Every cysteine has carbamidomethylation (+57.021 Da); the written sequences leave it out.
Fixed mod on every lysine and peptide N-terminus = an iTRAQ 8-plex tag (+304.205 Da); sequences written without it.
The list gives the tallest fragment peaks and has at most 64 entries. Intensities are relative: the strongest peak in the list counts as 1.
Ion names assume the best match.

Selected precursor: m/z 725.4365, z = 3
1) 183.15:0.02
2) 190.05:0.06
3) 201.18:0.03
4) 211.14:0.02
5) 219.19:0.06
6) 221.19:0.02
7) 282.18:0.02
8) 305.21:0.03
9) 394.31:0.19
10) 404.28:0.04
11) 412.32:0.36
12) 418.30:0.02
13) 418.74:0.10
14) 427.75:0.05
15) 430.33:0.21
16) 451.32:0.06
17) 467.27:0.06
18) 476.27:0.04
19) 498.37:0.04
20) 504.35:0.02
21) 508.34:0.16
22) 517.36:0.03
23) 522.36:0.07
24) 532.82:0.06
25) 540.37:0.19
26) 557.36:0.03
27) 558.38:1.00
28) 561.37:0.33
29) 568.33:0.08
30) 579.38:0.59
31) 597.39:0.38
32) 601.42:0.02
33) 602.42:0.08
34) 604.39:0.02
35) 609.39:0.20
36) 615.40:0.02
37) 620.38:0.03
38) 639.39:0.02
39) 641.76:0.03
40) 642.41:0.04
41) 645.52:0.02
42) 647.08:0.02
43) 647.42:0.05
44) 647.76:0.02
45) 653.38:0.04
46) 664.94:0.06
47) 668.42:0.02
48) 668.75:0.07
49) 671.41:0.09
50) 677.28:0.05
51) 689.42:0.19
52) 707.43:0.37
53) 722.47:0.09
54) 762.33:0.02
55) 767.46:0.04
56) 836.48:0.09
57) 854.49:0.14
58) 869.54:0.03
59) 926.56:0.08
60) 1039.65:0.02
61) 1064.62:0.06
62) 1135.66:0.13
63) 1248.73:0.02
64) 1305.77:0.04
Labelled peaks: {"y3": 609.39, "y2": 508.34, "b5": 854.49, "b8": 1135.66, "b5-H2O": 836.48, "y4": 722.47, "y6": 926.56, "b7": 1064.62, "y1": 451.32, "b10": 1305.77, "b1": 404.28, "b4": 767.46, "b2": 517.36, "y5": 869.54, "tag ion": 305.21, "b3": 604.39, "y7": 1039.65, "b9": 1248.73}
Shortlist:
1) VLSYSPLALGFLTGK	99%
Modifications: only the fixed ones | Elemental formula: C89[13C]14H168N22[15N]2O26 | Calculated mass: 2173.2972 Da | Precursor error: -4.4 ppm | Explained intensity: 20% | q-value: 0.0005 | Measured neutral mass: 2173.288 Da

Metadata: The biological source of the sample is Phaeodactylum tricornutum. The sample: material: cells. Digest: trypsin. Analysis was carried out on LTQ Orbitrap Velos.